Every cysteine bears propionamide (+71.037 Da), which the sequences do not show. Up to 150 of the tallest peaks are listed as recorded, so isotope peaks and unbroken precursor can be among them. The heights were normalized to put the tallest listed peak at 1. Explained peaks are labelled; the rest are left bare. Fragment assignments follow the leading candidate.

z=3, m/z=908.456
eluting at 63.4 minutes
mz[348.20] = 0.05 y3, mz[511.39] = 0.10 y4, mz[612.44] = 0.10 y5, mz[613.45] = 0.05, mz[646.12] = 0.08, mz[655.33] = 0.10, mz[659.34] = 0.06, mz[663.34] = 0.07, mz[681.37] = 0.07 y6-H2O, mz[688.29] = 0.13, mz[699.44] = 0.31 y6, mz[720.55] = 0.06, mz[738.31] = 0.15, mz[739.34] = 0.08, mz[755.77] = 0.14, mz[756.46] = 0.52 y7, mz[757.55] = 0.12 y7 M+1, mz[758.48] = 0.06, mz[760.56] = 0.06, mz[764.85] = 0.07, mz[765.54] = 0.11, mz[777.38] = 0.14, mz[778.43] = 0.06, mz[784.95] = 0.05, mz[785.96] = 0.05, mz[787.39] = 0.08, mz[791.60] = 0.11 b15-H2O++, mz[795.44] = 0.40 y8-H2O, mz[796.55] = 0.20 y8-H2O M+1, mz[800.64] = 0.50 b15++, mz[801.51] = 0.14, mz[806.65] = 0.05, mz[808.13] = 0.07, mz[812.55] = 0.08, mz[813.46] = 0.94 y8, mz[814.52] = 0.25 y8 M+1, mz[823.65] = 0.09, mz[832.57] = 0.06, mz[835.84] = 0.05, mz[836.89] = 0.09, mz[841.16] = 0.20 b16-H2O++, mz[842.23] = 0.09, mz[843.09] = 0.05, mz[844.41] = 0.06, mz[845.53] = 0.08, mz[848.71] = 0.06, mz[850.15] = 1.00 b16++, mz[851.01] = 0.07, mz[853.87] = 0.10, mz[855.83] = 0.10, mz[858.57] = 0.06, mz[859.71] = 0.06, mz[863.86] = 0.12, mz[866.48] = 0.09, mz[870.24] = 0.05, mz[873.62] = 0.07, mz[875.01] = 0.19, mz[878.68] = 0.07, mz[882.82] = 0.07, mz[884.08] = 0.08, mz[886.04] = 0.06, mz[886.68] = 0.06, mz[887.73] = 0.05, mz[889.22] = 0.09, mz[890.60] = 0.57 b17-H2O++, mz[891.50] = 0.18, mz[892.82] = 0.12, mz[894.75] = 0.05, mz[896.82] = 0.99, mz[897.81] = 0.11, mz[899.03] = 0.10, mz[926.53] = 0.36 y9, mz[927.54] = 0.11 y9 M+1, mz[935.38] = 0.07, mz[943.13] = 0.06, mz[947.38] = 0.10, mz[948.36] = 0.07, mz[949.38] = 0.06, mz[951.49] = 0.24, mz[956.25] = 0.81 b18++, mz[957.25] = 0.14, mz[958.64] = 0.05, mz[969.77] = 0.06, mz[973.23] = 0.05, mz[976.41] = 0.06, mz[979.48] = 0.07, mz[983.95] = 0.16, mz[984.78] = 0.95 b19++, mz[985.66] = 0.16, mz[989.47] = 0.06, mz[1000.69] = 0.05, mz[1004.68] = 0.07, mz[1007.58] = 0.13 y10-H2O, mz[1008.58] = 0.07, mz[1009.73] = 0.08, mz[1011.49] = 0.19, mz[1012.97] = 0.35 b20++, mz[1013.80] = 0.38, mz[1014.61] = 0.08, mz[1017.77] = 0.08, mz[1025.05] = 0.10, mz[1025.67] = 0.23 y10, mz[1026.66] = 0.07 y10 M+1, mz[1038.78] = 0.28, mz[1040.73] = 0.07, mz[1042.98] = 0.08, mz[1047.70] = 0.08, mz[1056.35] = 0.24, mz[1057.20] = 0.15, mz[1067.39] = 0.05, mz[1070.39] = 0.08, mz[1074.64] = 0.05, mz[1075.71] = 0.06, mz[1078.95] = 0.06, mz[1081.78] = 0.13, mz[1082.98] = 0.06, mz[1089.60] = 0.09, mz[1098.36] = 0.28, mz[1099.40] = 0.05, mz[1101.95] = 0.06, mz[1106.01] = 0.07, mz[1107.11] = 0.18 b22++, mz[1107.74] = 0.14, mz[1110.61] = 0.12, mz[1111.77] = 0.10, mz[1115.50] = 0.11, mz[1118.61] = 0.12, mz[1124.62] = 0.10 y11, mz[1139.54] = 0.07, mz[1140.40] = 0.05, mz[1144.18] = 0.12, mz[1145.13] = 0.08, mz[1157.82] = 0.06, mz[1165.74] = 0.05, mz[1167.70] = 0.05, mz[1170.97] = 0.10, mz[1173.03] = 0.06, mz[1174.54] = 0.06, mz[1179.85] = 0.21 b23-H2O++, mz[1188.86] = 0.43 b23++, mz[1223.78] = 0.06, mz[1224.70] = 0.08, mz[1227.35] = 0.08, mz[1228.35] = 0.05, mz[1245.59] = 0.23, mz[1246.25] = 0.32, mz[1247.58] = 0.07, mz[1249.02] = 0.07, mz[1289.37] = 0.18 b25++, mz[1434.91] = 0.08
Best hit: NVFQAKPDDVLDADAVVLGGSTYNSK
Conf.: high, 99%
Modifications: none | Elemental formula: C119H187N31O42 | Share of listed intensity explained: 44% | Cleavages seen: 10 of 25 | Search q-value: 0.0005 | Order not shown by the fragments: N1-A15, N24-S25

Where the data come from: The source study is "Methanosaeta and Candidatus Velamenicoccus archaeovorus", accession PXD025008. Sample details: run type: fraction series; organism: Methanosaeta and Candidatus Velamenicoccus archaeovorus (enrichment culture); material: cells; medium: methanogenic medium with limonene as carbon source; fraction: gel slice 10. enzyme=trypsin. Instrument: LTQ Orbitrap Velos, CID. Fragment masses are of low resolution, good to about 0.5 m/z.